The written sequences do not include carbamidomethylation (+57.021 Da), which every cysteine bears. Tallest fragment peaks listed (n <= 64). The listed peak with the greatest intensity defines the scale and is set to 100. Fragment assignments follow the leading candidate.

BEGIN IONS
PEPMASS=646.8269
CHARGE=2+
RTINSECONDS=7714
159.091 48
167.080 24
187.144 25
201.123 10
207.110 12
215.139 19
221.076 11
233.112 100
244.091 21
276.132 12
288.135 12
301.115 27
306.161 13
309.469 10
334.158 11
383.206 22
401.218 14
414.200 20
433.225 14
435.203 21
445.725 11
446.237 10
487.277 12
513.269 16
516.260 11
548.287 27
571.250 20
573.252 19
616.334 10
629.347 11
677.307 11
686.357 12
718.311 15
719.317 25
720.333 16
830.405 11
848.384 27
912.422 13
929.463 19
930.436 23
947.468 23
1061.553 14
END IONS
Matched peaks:
  233.112 y2 +VD
  215.139 b2 +LT
  401.218 b3 +W
  548.287 b4 +F
  947.468 b8
  383.206 b3-H2O
  629.347 b5-H2O
  930.436 b8-NH3
  187.144 a2
  244.091 NE internal
  288.135 TW internal
  301.115 NEG internal
  414.200 NEGL internal
  433.225 WFV internal
  435.203 TWF internal
  159.091 immonium W
Best candidate: LTWFVNEGLVD (confidence 99%)
Monoisotopic mass: 1291.6449 Da
Precursor error: -4.3 ppm
Share of listed intensity explained: 53%
Backbone bonds with an ion: 5 of 10
Order not fixed by the main ion series: L1-T2, V5-G8, V10-D11

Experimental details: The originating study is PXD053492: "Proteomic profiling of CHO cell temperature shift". The origin of the sample is Cricetulus griseus. Sample conditions: strain: CHO-K1 (monoclonal antibody producing); material: cells; medium: SFM-II; treatment: temperature shift to 31 °C. The protease used was trypsin. Which instrument and fragmentation? Orbitrap Eclipse and HCD.